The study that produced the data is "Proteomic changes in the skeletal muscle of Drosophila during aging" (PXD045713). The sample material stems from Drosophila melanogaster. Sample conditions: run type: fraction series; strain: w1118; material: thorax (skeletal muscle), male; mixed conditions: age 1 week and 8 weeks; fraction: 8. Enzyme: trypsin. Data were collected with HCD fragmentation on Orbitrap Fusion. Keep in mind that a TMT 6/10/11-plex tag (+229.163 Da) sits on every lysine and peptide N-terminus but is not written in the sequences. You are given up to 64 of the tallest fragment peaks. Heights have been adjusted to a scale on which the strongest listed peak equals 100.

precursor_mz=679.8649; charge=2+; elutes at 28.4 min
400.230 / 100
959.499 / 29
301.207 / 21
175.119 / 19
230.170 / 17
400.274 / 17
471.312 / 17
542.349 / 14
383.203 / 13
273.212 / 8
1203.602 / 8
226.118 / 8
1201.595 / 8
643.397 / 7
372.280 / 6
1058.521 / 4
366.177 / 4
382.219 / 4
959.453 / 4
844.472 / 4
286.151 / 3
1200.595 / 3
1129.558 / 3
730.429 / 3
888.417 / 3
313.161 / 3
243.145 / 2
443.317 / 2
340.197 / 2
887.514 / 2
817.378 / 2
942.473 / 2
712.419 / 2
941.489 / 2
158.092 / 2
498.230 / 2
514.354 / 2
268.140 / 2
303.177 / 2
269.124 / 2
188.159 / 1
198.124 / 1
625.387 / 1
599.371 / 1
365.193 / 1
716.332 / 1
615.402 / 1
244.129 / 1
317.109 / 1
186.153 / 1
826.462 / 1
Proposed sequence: AVAATSNDPQR
Assignment confidence: 99%
Lower-ranked matches: none found
Precursor error: -0.0 ppm
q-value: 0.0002
Organism: Drosophila melanogaster
Precursor neutral mass: 1357.715 Da
Order not fixed by the main ion series: none
Fragment ions: 158.092 -> y1-NH3; 175.119 -> y1; 198.124 -> int. PQ-CO; 226.118 -> int. PQ; 230.170 -> intact tag; 244.129 -> int. AAT; 273.212 -> a1; 286.151 -> y2-NH3; 301.207 -> b1; 303.177 -> y2; 317.109 -> int. SND; 372.280 -> a2; 382.219 -> y3-H2O; 383.203 -> y3-NH3; 400.230 -> y3; 400.274 -> b2; 443.317 -> a3; 471.312 -> b3; 498.230 -> y4-NH3; 514.354 -> a4; 542.349 -> b4; 615.402 -> a5; 625.387 -> b5-H2O; 643.397 -> b5; 712.419 -> b6-H2O; 716.332 -> y6; 730.429 -> b6; 817.378 -> y7; 826.462 -> b7-H2O; 844.472 -> b7; 888.417 -> y8; 941.489 -> b8-H2O; 942.473 -> b8-NH3; 959.453 -> y9; 959.499 -> b8; 1058.521 -> y10